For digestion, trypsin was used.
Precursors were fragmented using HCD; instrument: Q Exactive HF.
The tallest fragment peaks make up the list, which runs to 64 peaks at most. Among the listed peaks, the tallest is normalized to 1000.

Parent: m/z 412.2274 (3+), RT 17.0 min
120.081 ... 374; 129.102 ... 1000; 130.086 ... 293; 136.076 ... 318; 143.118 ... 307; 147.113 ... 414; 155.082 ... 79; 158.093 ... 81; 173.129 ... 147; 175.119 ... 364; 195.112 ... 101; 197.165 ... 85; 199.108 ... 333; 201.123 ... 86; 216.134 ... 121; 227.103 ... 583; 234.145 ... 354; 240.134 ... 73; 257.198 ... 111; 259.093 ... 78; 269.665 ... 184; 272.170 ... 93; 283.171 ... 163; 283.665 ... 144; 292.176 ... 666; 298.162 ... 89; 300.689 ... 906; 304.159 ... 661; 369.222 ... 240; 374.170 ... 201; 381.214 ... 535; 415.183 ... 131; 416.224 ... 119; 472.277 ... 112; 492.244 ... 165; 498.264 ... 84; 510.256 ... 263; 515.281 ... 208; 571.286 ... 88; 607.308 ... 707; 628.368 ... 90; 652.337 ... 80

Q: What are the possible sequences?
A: KKEEIPEFSK (prob. 99%)

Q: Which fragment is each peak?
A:
m/z 147.113: y(1) +K
m/z 234.145: y(2) +S
m/z 381.214: y(3) +F
m/z 510.256: y(4) +E
m/z 607.308: y(5) +P
m/z 304.159: y(5)++
m/z 257.198: b(2) +KK
m/z 129.102: b(2)++
m/z 515.281: b(4) +EE
m/z 628.368: b(5) +I
m/z 130.086: y(1)-NH3
m/z 216.134: y(2)-H2O
m/z 492.244: y(4)-H2O
m/z 199.108: int PE-CO
m/z 227.103: int PE
m/z 259.093: int EE
m/z 374.170: int PEF
m/z 120.081: imm(F)

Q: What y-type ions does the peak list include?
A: y1, y2, y3, y4 and y5.